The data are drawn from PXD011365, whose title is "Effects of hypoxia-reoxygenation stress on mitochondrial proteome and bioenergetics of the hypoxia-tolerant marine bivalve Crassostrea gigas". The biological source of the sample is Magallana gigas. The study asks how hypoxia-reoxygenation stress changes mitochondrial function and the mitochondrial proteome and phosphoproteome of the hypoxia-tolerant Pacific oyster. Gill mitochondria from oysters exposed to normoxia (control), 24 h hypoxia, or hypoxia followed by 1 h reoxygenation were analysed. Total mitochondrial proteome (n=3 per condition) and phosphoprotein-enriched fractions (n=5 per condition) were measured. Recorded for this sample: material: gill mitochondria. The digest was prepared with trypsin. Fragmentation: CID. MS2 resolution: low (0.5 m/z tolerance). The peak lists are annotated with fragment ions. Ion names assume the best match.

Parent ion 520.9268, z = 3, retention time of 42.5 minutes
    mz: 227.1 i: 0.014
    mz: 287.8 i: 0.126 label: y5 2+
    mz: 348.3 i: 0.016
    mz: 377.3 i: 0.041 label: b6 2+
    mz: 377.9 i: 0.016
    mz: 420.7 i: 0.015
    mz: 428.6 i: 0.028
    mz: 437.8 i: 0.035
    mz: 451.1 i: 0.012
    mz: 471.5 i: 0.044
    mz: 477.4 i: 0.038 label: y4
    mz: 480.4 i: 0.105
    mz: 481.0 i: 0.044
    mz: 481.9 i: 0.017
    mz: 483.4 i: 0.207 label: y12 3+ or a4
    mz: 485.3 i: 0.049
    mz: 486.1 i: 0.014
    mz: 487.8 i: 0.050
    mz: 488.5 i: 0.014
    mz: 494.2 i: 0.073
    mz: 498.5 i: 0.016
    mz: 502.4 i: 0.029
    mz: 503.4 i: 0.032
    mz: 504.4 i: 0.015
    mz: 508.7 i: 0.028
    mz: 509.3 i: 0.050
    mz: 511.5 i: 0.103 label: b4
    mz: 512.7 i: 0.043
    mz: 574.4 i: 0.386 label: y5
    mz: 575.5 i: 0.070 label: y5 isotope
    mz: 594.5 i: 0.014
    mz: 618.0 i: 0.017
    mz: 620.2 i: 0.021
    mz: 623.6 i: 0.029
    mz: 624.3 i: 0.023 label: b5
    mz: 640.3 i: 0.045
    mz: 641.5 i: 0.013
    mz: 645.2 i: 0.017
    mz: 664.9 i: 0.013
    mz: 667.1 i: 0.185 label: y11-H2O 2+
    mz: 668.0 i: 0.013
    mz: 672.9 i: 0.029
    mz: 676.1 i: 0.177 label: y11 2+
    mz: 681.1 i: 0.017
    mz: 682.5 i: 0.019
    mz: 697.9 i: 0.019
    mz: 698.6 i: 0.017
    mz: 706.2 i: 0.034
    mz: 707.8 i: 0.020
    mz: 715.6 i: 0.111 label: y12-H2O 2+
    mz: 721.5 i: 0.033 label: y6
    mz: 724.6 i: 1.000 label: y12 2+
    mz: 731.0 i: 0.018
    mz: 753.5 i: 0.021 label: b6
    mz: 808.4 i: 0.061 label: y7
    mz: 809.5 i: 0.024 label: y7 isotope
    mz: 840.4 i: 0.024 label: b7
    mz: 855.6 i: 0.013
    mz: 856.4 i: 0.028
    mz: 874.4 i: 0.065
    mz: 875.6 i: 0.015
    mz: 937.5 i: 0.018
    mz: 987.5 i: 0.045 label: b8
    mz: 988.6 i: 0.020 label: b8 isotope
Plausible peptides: {"IPYHIESFPENSK": "99%"}
Modifications: none
Molecular formula: C72H105N17O22
Monoisotopic mass: 1559.7620 Da
Precursor error: -2.2 ppm
Matched intensity: 68%
Precursor neutral mass: 1559.759 Da